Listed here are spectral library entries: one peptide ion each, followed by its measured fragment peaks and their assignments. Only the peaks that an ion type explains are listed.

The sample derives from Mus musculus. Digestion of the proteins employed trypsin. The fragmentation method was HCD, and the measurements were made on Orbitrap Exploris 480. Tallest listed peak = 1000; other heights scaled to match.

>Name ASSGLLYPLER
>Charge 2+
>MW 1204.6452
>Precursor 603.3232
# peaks
| 131.08 | 130 | <a2>
| 136.08 | 80 | <imm Y>
| 159.08 | 139 | <b2>
| 175.12 | 246 | <y1>
| 211.14 | 46 | <internal-PL>
| 214.08 | 67 | <internal-SSG-H2O>
| 228.10 | 66 | <b3-H2O>
| 232.09 | 43 | <internal-SSG>
| 240.13 | 100 | <internal-SGL-H2O>
| 258.14 | 329 | <internal-SGL>
| 285.12 | 118 | <b4-H2O>
| 303.13 | 57 | <b4>
| 345.18 | 45 | <internal-SSGL>
| 398.20 | 79 | <b5-H2O>
| 416.21 | 66 | <b5>
| 497.27 | 162 | <y4-NH3>
| 514.30 | 789 | <y4>
| 660.34 | 73 | <y5-NH3>
| 677.36 | 1000 | <y5>
| 790.44 | 894 | <y6>
| 903.53 | 139 | <y7>
| 960.55 | 264 | <y8>
| 1047.58 | 210 | <y9>
END
Estimated confidence: 0.90

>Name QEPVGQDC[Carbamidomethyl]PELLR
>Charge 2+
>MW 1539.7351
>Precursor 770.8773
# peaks
| 175.12 | 194 | <y1>
| 230.11 | 243 | <a2>
| 240.10 | 257 | <b2-H2O>
| 241.08 | 89 | <b2-NH3>
| 258.11 | 183 | <b2>
| 288.20 | 76 | <y2>
| 338.13 | 116 | <b3-NH3>
| 355.16 | 67 | <b3>
| 382.21 | 73 | <internal-PVGQ>
| 401.29 | 86 | <y3>
| 497.24 | 98 | <internal-PVGQD>
| 642.33 | 362 | <y11(2+)>
| 761.87 | 208 | <precursor-H2O(2+)>
| 787.41 | 467 | <y6>
| 902.44 | 379 | <y7>
| 1030.50 | 138 | <y8>
| 1070.49 | 123 | <y9-NH3>
| 1087.52 | 1000 | <y9>
| 1186.59 | 209 | <y10>
| 1283.64 | 769 | <y11>
END
Estimated confidence: 0.99

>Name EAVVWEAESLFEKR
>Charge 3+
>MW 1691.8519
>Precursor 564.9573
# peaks
| 120.08 | 1000 | <imm F>
| 159.09 | 689 | <imm W>
| 173.09 | 348 | <a2>
| 175.12 | 553 | <y1>
| 183.08 | 167 | <b2-H2O>
| 201.09 | 438 | <b2>
| 282.15 | 145 | <b3-H2O>
| 303.21 | 204 | <y2>
| 545.78 | 124 | <y9-H2O(2+)>
| 579.33 | 295 | <y4>
| 639.31 | 156 | <y10-NH3(2+)>
| 647.83 | 214 | <y10(2+)>
| 674.40 | 124 | <y5-H2O>
| 779.44 | 482 | <y6>
| 908.48 | 264 | <y7>
| 979.52 | 656 | <y8>
| 1108.56 | 427 | <y9>
END
Estimated confidence: 0.99